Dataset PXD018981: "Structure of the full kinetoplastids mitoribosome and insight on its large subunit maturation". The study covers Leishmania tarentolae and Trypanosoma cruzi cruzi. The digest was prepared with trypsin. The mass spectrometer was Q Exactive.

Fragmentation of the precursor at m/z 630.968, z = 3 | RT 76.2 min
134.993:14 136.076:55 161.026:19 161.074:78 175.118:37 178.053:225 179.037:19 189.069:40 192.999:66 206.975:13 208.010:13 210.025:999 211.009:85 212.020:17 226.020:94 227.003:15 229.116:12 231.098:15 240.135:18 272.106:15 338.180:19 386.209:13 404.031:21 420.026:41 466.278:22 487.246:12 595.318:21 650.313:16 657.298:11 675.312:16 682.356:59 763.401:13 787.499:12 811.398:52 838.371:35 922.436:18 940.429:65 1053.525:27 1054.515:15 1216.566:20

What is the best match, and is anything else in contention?
GMTEKQYLEESEKYR (99%)

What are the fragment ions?
161.074 (a2), 940.429 (y7), 682.356 (y5), 136.076 (immonium Y), 811.398 (y6), 189.069 (b2), 175.118 (y1), 838.371 (b7), 1053.525 (y8), 466.278 (y3), 595.318 (y4), 1216.566 (y9), 338.180 (y2), 922.436 (y7-H2O), 675.312 (b6), 272.106 (b3-H2O), 487.246 (int. TEKQ), 657.298 (b6-H2O)

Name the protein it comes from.
Ribosomal protein L11, putative (LtaPh_2722900, A0A640KJI4, Leishmania tarentolae), residues 204 to 218.